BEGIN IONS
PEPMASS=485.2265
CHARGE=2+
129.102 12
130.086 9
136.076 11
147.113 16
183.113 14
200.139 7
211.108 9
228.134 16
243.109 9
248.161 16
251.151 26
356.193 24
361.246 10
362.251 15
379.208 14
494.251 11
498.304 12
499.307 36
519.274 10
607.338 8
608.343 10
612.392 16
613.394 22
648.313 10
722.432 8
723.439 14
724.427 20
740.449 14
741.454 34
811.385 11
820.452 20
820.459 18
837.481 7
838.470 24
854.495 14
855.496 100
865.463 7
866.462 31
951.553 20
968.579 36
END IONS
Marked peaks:
* 519.274 = y(4)
* 648.313 = y(5) +E
* 811.385 = y(6) +Y
* 136.076 = imm(Y)
Peptide candidates:
#1 SAYEALC(+57.02)R | fairly confident
Mods: carbamidomethylation on C7 | Chemical formula: C40H64N12O14S | Calculated mass: 968.4386 Da | Intensity explained: 6% | Protein: procollagen-proline 4-dioxygenase (LOC113497383, A0A7E5VX81) | Residues whose order the peaks leave open: S1-A2, A5-R8

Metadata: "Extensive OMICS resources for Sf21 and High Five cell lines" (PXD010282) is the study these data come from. Species listed for the study: Spodoptera frugiperda and Trichoplusia ni. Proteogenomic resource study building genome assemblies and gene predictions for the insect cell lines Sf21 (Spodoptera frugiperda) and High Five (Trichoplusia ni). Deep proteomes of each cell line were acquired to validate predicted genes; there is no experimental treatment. Proteins were cut into peptides with trypsin. Fragment m/z values are singly charged equivalents where a charge could be assigned, and as recorded otherwise.